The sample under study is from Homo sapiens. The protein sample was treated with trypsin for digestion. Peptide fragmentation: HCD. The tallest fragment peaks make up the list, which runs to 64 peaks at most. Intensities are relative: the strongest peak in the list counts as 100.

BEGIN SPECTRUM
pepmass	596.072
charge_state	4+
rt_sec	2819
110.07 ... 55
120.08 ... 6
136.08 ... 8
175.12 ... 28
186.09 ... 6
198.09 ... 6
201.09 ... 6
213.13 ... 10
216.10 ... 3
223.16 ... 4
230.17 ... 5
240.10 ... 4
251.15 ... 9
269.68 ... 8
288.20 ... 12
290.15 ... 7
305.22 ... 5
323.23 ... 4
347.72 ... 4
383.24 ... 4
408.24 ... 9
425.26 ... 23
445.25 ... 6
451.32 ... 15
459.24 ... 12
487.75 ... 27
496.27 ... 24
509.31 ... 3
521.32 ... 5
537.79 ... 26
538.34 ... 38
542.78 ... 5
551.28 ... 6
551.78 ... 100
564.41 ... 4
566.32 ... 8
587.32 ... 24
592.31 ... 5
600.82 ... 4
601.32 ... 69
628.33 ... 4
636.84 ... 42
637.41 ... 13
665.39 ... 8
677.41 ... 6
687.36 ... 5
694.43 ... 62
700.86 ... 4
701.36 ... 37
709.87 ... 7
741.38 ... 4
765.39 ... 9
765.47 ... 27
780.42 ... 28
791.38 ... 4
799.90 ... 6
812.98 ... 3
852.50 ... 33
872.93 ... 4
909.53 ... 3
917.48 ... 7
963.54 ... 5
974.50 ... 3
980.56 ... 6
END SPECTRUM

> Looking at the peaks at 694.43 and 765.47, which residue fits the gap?
The spacing of 71.04 matches alanine (A), whose residue mass is 71.04.

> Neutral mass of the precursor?
Taking the proton mass 1.00728 off the m/z and then multiplying by 4 gives 2380.259 Da.

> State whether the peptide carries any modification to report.
The answer is yes: a TMTpro tag on the N-terminus.

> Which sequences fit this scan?
1. (tmtpro)-GFGVDHGQVAEQSAGVLHLR (firm, 99%)

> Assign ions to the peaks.
175.12 y1
288.20 y2
425.26 y3
213.13 y3^2+
538.34 y4
269.68 y4^2+
637.41 y5
694.43 y6
347.72 y6^2+
765.47 y7
383.24 y7^2+
852.50 y8
980.56 y9
509.31 b2
566.32 b3
665.39 b4
780.42 b5
917.48 b6
459.24 b6^2+
974.50 b7
487.75 b7^2+
551.78 b8^2+
601.32 b9^2+
636.84 b10^2+
701.36 b11^2+
765.39 b12^2+
872.93 b15^2+
408.24 y3-17
521.32 y4-17
677.41 y6-17
963.54 y9-17
542.78 b8-18^2+
592.31 b9-18^2+
628.33 b10-17^2+
799.90 b13-18^2+
186.09 int GQ
198.09 int QS-18
201.09 int AE
216.10 int QS
223.16 int LH-28
251.15 int LH
110.07 imm(H)
120.08 imm(F)
305.22 tag ion